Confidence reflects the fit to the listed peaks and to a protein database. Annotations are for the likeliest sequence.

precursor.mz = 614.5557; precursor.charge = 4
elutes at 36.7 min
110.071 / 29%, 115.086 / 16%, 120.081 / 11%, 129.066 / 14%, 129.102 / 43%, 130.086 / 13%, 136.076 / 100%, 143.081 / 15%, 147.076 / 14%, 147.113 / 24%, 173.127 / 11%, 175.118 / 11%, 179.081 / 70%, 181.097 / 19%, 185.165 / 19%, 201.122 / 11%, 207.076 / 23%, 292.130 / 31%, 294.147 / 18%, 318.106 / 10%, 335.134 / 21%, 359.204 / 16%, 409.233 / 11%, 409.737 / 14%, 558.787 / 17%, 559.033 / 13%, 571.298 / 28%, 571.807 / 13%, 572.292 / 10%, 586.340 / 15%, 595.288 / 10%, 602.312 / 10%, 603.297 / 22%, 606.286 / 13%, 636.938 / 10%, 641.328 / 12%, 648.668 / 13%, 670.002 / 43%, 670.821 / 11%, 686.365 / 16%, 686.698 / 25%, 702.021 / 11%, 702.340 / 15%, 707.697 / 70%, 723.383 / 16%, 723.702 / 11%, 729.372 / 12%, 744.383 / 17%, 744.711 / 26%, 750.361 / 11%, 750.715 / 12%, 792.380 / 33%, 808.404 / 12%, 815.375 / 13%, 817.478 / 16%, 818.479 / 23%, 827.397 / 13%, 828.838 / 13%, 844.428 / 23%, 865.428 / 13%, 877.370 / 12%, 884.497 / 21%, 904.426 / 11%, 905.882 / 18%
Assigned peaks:
110.071: Imm-H
129.102: y1-H2O+
130.086: y1-NH3+
136.076: Imm-Y
147.113: y1+
179.081: a1+
207.076: b1+
294.147: y2+
318.106: b2-NH3+
335.134: b2+
603.297: y15+++
670.002: y17+++
707.697: y18+++
827.397: y14-NH3++
Sequence: (+43.01)-YQLSIHEREDSPQSHVLVM(+15.99)K 35%
Measured neutral mass: 2454.194 Da

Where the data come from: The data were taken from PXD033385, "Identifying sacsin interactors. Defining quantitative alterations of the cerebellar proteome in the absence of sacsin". The study covers Homo sapiens and Mus musculus. The study asks what sacsin, the protein lost in the neurodegenerative ataxia ARSACS, does in neurons. Endogenous sacsin was immunoprecipitated from SH-SY5Y cells differentiated into neurons, with SACS knockout cells as the negative control, to find its interactors. Label-free proteomics compared cerebella of 5-month-old Sacs knockout and wild-type mice (3 each, each injected twice). Recorded for this sample: strain: C57BL/6; material: cerebellum; genotype: Sacs knockout; extract: whole tissue lysate (8 M urea); method: Orbitrap Exploris 480. Protease: trypsin. Ion dissociation was performed by HCD.